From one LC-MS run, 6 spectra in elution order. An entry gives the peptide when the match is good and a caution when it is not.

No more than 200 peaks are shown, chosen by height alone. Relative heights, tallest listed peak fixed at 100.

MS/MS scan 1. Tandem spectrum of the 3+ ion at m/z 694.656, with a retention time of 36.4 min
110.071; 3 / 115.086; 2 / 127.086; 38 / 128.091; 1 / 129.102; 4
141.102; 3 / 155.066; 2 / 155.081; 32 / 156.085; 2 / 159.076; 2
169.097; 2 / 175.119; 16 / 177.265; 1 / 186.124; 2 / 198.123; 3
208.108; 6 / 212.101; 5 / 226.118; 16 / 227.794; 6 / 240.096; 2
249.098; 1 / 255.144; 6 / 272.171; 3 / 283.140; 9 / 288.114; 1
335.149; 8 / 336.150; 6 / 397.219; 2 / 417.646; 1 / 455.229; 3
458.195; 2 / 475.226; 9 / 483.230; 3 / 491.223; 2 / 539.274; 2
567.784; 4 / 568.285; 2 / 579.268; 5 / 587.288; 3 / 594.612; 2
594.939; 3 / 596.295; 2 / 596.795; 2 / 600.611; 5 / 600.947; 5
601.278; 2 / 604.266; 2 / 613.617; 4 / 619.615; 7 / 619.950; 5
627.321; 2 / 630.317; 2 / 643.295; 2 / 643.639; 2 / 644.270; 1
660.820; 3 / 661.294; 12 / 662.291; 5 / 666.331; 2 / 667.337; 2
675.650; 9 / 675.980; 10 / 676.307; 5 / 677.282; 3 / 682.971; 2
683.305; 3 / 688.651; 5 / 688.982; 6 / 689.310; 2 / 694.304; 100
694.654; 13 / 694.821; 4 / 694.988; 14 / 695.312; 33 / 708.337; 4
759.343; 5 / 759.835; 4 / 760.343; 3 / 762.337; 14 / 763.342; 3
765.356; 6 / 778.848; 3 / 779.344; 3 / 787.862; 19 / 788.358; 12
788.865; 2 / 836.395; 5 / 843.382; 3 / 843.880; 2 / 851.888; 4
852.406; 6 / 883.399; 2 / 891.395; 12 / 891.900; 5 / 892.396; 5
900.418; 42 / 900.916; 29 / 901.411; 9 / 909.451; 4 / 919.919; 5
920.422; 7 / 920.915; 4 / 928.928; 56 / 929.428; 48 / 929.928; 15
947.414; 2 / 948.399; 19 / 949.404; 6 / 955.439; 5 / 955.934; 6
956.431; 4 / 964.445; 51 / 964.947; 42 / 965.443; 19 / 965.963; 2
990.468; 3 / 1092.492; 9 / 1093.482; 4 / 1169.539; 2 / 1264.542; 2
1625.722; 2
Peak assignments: none made
Best hit: unidentified
Measured neutral mass: 2080.946 Da

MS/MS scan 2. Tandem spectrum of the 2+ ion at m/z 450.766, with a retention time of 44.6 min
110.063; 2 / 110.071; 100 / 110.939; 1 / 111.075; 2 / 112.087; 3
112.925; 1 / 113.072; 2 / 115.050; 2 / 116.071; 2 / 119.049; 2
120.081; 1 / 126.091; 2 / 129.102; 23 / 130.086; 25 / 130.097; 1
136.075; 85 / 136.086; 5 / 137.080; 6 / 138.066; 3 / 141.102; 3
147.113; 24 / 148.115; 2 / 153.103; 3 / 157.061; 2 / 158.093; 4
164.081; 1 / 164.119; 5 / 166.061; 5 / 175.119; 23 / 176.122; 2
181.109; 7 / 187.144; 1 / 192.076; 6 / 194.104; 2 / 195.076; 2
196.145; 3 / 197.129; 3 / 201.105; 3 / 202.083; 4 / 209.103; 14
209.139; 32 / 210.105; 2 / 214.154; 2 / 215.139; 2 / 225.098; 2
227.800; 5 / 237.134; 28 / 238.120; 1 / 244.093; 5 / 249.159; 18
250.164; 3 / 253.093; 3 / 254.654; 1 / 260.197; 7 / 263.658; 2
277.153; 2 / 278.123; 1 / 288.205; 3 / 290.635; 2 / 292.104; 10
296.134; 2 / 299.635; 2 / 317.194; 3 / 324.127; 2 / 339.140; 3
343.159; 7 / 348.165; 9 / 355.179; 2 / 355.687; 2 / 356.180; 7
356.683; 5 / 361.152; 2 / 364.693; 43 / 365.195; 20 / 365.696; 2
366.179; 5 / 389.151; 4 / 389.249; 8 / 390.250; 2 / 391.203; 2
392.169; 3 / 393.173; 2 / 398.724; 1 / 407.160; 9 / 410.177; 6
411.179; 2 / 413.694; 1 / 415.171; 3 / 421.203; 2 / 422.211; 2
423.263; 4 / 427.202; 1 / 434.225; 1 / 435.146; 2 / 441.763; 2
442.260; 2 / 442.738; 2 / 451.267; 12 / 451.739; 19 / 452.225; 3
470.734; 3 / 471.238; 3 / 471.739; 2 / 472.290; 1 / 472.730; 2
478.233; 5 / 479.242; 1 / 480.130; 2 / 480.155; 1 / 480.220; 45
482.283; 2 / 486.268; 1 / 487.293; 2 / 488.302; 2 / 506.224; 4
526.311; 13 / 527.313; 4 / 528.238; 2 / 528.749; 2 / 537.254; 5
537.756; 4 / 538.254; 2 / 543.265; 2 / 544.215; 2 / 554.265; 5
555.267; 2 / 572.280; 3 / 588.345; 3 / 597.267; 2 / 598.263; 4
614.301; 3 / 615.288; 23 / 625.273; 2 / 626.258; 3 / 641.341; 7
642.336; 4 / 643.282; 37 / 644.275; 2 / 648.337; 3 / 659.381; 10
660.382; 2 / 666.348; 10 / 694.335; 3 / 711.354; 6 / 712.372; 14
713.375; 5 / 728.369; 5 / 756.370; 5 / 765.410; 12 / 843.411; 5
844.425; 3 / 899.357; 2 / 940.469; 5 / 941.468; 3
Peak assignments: none made
Best hit: unknown
Measured neutral mass: 899.517 Da
Seems to contain ions of: AHSNPMADHTLR, 3+, precursor 450.55. Ions: y1 175.119, b2 209.103, y2 288.205, b3 296.134, y3 389.249, b4 410.177, y4 526.311, y5 641.341, y6 712.372, y7 843.411, y8 940.469

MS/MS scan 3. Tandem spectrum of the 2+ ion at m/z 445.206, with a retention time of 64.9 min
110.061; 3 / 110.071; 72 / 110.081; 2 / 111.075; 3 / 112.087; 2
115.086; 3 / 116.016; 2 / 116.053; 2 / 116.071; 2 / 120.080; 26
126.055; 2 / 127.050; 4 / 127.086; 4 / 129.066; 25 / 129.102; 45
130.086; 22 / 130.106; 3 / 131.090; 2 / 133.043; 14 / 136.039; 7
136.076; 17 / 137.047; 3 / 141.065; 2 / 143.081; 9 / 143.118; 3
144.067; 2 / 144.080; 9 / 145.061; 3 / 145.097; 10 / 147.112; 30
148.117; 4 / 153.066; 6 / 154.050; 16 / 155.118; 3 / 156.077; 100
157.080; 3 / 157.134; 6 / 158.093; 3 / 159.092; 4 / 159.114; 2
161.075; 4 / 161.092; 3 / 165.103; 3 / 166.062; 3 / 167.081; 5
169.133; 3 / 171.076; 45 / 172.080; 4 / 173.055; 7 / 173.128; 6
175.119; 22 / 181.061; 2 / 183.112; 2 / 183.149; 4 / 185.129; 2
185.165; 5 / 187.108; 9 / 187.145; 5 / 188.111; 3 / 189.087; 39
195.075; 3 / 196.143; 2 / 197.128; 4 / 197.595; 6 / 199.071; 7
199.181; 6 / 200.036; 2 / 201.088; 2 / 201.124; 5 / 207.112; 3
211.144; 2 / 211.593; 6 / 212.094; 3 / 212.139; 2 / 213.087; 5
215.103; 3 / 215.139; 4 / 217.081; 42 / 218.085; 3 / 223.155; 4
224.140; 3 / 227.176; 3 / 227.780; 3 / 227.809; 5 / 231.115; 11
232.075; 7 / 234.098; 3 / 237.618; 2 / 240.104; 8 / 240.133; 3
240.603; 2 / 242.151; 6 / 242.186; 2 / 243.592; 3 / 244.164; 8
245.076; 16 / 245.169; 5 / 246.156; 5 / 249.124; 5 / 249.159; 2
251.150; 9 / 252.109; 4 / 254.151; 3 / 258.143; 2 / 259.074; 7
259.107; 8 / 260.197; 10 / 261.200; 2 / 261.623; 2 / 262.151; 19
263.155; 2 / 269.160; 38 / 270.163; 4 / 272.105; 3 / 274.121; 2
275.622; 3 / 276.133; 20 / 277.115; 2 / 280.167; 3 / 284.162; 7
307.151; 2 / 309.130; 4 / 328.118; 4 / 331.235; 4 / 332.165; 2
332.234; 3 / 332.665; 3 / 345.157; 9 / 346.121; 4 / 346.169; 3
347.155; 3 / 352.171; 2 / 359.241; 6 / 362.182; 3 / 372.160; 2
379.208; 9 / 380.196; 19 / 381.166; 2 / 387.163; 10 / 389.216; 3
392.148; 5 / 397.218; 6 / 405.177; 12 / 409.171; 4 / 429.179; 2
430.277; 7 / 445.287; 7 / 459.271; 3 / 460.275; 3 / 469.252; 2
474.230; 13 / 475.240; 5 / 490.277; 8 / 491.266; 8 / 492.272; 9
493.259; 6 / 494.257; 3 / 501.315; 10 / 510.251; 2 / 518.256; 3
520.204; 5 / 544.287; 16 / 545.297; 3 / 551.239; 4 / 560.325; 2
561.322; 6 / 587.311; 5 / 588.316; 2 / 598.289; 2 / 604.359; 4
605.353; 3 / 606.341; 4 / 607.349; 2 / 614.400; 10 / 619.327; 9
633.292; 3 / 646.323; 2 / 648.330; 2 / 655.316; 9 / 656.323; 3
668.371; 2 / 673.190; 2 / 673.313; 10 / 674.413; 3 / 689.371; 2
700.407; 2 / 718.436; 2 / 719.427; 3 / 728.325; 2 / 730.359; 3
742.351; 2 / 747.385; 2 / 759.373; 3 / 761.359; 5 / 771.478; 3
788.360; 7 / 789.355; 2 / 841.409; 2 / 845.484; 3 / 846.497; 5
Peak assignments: none made
Best hit: no peptide assigned
Measured neutral mass: 888.397 Da

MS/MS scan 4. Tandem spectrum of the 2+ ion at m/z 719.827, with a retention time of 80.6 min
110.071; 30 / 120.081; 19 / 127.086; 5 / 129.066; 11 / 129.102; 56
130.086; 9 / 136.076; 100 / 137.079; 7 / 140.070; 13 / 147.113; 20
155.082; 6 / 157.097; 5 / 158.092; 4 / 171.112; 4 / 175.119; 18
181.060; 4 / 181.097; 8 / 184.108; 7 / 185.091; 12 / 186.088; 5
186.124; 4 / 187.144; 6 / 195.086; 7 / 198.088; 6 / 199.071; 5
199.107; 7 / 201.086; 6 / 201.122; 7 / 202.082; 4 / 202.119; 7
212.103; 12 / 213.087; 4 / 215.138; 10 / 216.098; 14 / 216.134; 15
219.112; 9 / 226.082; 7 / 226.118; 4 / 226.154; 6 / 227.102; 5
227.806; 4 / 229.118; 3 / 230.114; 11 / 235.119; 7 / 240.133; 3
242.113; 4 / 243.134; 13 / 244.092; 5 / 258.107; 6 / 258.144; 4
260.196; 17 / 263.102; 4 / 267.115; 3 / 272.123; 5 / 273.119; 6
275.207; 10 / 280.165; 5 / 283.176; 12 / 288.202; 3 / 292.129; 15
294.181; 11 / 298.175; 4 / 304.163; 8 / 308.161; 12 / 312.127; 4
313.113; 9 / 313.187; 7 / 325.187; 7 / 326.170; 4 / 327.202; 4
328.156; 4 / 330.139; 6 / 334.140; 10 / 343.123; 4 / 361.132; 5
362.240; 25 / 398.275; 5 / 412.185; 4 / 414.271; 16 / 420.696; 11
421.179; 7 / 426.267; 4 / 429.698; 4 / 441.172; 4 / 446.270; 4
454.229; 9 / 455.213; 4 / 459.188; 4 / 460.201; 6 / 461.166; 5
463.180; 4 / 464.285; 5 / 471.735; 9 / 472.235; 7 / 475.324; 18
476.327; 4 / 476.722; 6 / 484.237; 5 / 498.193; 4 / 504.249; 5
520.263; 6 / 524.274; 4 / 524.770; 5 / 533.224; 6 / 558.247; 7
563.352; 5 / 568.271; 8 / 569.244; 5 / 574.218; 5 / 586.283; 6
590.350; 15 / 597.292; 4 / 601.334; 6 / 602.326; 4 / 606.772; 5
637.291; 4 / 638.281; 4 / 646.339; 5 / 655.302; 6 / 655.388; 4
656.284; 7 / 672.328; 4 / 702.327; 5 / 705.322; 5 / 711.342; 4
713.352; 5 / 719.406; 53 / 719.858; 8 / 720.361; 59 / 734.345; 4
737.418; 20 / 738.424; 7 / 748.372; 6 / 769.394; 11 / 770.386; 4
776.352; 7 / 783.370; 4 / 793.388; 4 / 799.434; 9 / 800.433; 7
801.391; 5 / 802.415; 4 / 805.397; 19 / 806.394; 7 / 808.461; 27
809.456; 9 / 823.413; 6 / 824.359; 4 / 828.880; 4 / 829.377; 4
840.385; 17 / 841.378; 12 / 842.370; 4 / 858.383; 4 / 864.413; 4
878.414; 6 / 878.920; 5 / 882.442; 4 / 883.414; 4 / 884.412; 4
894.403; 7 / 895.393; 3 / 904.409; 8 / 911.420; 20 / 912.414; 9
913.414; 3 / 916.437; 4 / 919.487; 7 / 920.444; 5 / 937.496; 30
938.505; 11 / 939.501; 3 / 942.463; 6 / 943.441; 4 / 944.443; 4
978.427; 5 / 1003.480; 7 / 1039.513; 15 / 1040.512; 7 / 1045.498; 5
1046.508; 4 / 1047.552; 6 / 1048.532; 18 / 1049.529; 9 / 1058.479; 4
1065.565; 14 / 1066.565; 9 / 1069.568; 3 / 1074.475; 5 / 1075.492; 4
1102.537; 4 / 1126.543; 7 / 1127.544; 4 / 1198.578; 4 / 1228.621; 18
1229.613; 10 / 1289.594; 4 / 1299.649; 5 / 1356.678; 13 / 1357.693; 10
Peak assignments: none made
Best hit: no peptide assigned
Measured neutral mass: 1437.639 Da
Seems to contain ions of: QTIENSQGAYQEAFDISKK, 3+, precursor 719.68. Ions: y1 147.113, b2 230.114, y2 275.207, y3 362.240, y4 475.324, b5 586.283, y5 590.350, y6 737.418, y7 808.461, y8 937.496, y10 1228.621, y11 1299.649, y12 1356.678

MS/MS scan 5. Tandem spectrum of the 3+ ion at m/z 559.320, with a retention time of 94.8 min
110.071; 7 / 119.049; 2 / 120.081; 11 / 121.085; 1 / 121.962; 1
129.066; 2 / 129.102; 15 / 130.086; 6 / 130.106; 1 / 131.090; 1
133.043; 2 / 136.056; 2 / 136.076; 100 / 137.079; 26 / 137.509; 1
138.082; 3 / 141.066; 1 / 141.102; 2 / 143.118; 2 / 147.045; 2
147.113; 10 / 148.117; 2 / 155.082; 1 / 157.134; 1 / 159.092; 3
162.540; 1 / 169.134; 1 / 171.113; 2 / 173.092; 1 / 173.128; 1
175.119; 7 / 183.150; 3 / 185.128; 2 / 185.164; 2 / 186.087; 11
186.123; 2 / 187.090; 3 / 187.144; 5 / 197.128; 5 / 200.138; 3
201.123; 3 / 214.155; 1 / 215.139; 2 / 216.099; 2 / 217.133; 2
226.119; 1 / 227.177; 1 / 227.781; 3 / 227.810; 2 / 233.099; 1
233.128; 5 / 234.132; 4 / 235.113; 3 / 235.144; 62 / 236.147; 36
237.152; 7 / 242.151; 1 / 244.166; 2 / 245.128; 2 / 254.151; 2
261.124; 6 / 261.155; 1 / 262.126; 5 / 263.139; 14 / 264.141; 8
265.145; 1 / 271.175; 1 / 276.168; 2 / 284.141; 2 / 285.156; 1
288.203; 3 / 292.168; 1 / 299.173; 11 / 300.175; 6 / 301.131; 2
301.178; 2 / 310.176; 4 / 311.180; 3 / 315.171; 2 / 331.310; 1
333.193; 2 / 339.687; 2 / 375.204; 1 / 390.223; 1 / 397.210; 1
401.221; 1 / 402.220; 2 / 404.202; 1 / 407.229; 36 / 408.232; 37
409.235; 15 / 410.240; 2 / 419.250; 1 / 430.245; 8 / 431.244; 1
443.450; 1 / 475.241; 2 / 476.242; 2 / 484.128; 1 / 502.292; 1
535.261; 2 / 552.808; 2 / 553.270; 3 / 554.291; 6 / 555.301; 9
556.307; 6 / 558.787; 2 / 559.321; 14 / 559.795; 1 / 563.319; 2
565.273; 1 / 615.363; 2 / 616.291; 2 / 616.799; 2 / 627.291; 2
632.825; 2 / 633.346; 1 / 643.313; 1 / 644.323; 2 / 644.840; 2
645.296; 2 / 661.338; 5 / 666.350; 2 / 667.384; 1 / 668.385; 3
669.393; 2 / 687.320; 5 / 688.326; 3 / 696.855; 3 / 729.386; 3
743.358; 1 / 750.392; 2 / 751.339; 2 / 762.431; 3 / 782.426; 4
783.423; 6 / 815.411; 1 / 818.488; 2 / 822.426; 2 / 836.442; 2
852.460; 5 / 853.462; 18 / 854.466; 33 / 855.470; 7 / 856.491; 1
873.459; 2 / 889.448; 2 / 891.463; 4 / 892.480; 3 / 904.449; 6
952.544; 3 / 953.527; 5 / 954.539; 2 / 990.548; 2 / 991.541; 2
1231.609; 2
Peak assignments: none made
Best hit: none found
Measured neutral mass: 1674.938 Da

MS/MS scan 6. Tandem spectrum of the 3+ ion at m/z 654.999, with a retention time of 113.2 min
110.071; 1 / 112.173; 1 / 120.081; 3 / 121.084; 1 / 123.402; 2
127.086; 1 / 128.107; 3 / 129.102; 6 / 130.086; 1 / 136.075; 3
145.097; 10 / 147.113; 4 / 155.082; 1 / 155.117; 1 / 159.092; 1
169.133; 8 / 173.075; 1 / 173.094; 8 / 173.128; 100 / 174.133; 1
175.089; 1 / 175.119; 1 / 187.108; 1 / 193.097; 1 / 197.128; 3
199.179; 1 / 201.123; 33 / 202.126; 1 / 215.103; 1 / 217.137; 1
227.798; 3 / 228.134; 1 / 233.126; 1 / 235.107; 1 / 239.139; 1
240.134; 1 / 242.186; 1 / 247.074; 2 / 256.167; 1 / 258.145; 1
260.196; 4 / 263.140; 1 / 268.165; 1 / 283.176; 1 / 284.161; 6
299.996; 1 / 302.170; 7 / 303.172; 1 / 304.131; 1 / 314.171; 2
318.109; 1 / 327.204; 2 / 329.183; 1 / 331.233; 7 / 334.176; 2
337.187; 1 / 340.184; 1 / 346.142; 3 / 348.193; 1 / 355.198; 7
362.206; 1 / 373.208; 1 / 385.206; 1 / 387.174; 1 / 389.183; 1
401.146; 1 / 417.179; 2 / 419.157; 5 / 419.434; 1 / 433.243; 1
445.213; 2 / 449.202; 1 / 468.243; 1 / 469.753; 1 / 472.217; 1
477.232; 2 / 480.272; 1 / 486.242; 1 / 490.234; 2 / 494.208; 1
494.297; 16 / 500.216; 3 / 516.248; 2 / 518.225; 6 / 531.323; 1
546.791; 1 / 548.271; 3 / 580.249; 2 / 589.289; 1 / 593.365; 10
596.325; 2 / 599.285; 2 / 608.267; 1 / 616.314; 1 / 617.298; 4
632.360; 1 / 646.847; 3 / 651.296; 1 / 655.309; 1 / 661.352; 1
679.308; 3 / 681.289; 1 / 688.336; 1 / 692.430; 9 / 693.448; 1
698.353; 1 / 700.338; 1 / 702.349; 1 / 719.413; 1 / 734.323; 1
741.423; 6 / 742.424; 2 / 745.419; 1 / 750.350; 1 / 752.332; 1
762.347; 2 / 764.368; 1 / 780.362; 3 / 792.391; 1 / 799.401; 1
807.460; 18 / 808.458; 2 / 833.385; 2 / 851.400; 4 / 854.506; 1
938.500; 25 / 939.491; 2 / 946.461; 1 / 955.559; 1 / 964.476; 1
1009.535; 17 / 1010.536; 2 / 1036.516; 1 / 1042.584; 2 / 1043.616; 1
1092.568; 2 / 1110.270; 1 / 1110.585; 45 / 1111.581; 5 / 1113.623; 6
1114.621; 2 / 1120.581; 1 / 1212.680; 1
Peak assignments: none made
Best hit: not identified
Measured neutral mass: 1961.975 Da
Seems to contain ions of: TVTAMDVVYALK, 2+, precursor 655.85. Ions: y1 147.113, b2 201.123, y2 260.196, b3 302.170, y3 331.233, b4 373.208, y4 494.297, y5 593.365, y6 692.430, y7 807.460, y8 938.500, y9 1009.535, y10 1110.585

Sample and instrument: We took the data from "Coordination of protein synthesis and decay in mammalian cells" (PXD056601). The material is from Mus musculus. Proteins were cut into peptides with trypsin. MS2 spectra: HCD, acquired on Orbitrap Exploris 480.